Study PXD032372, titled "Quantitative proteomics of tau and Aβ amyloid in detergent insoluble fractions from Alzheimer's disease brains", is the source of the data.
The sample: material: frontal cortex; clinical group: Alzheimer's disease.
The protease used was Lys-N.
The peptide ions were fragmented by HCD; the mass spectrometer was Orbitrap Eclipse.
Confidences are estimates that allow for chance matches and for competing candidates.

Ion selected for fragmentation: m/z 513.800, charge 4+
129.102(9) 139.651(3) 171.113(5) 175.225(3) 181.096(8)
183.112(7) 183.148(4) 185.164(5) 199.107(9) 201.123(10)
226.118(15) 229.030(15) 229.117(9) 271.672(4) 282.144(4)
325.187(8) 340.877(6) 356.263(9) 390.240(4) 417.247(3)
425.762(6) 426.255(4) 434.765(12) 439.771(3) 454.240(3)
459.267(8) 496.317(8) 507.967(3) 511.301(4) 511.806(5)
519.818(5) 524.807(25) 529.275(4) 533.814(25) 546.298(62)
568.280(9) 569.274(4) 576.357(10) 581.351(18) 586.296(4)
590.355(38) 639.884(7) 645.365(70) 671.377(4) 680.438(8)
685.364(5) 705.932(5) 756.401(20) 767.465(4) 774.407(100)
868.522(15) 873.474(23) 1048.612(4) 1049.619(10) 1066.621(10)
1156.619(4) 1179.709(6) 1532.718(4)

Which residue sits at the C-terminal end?
Glycine, i.e. G.

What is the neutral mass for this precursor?
2051.171 Da, calculated as (m/z − 1.00728) × 4.

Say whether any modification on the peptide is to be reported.
No.

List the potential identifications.
KKVPQVSTPTLVEVSRNLG
ID confidence: 99%

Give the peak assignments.
774.407 is y7, 645.365 is y6, 546.298 is y5, 590.355 is b11^2+, 533.814 is b10^2+, 524.807 is b10-H2O^2+, 873.474 is y8, 756.401 is y7-H2O, 581.351 is b11-H2O^2+, 868.522 is b8, 226.118 is int PQ, 434.765 is b8^2+, 1066.621 is b10, 201.123 is int VE-CO, 229.117 is int VE, 356.263 is b3, 199.107 is int TP, 129.102 is b2^2+, 680.438 is b6, 459.267 is y4, 325.187 is int VPQ, 181.096 is int TP-H2O, 639.884 is b12^2+, 425.762 is b8-H2O^2+, 1179.709 is b11, 171.113 is y2-H2O, 1048.612 is b10-H2O, 529.275 is y5-NH3, 426.255 is b8-NH3^2+

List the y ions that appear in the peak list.
y4, y5, y6, y7 and y8.

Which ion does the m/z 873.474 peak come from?
The ion y8 gives the peak at m/z 873.474; it corresponds to the last 8 residues (VEVSRNLG), charge 1+.

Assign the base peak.
m/z 774.407 = y7; the last 7 residues (EVSRNLG), charge 1+.

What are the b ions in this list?
b2, b3, b6, b8, b10, b11 and b12.